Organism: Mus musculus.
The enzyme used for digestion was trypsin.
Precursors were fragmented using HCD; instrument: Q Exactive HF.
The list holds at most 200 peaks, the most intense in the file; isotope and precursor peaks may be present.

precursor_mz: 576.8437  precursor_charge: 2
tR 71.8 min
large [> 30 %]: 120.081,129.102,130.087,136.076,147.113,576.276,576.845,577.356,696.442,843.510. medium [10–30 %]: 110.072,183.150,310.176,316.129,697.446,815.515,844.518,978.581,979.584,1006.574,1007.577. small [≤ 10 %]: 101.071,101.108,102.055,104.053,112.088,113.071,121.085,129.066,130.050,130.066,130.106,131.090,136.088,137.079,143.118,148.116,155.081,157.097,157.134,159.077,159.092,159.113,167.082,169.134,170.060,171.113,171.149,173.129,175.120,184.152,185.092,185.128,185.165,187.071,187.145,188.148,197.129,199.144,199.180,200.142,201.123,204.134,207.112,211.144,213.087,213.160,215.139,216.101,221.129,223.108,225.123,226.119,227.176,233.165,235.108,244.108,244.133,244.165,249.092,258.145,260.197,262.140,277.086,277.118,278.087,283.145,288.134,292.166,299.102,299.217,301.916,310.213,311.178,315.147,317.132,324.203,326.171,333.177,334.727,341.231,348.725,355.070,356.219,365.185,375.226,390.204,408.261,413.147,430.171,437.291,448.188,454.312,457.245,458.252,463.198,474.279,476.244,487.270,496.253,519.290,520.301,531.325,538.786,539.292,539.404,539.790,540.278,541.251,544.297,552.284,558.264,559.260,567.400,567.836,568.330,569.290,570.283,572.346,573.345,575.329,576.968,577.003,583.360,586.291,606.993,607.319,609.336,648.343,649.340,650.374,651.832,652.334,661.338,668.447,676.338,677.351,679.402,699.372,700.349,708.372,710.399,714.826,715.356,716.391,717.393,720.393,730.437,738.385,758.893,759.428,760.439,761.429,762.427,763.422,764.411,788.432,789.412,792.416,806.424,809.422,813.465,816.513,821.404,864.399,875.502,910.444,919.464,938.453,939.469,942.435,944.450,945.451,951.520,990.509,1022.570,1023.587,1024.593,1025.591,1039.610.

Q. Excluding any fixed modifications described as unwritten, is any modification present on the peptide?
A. No modifications to list.

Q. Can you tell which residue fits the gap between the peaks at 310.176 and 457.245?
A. Observed difference: 147.069. Matching residue: phenylalanine (F). Residue mass: 147.068.

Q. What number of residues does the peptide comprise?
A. 9 residues in total.

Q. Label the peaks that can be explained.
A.
y1 +K	147.113
y2 +Y	310.176
y3 +F	457.245
y4 +E	586.291
y5 +I	699.372
y8 2+ +ARL	520.301
b2 +IA	185.128
b3 +R	341.231
b4 +L	454.312
b5 +I	567.400
b6 +E	696.442
b6 2+	348.725
b7 +F	843.510
b8 +Y	1006.574
y1-H2O	129.102
y1-NH3	130.087
y2-H2O	292.166
y8-NH3	1022.570
b3-NH3	324.203
b4-NH3	437.291
a2	157.134
a5	539.404
a6	668.447
a7	815.515
a8	978.581
p-H2O 2+	567.836
p-NH3 2+	568.330
p 2+	576.845
int(LI-CO)	199.180
int(LI)	227.176
int(EF)	277.118
int(LIE)	356.219
int(IEF)	390.204
Imm-K	101.108
Imm-E	102.055
Imm-R-NH3	112.088
Imm-F	120.081
Imm-Y	136.076
Imm-F isotope	121.085
y1-NH3 isotope	131.090
Imm-Y isotope	137.079
y1 isotope	148.116
y2 isotope	311.178
y3 isotope	458.252
b6 isotope	697.446
a7 isotope	816.513
b7 isotope	844.518
a8 isotope	979.584
b8 isotope	1007.577

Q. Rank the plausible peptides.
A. IARLIEFYK
Estimated confidence: 0.99

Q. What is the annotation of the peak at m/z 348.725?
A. It is b6 2+ at m/z 348.725: the first 6 residues (IARLIE), charge 2+.